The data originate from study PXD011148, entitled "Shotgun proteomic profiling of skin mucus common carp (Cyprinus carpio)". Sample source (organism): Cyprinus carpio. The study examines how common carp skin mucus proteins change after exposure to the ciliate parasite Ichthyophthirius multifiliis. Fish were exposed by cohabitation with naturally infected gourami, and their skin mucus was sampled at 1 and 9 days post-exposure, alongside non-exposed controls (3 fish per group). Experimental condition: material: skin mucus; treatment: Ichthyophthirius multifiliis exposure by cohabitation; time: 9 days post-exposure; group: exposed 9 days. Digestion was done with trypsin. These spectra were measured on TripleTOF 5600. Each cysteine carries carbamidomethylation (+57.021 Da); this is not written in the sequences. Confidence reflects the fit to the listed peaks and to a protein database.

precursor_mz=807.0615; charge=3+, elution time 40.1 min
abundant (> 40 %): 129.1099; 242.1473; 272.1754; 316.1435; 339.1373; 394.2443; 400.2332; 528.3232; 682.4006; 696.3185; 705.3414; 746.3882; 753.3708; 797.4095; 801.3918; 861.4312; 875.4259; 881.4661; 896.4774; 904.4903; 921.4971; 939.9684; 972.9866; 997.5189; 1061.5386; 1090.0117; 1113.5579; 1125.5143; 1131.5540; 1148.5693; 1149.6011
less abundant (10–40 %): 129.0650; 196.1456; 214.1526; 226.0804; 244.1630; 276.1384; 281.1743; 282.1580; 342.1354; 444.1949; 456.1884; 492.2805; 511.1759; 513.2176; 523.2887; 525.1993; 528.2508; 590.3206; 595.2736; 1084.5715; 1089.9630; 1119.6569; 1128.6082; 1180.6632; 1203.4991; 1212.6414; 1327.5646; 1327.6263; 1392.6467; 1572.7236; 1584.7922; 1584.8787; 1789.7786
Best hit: QLGLEETGSLDQSTVDAM[+15.9949]KQPR (prob. 0.90)
Chemical formula: C99H167N29O39S
Monoisotopic mass: 2418.1697 Da
Share of listed intensity explained: 35%
Bond coverage: 9 of 21
Neutral mass: 2418.163 Da
Peak labels: {"y2 +PR": 272.1754, "y3 +Q": 400.2332, "y4 +K": 528.3232, "y6 +AM[+15.9949]": 746.3882, "y7 +D": 861.4312, "y9 +TV": 1061.5386, "y10 +S": 1148.5693, "y16++": 875.4259, "b2 +QL": 242.1473, "y6-CH4SO": 682.4006, "y10-CH4SO": 1084.5715, "y10-NH3": 1131.5540, "y15-CH4SO": 1584.7922, "b4-H2O": 394.2443, "b5-H2O": 523.2887, "b7-H2O": 753.3708, "a2": 214.1526, "p-NH3+++": 801.3918}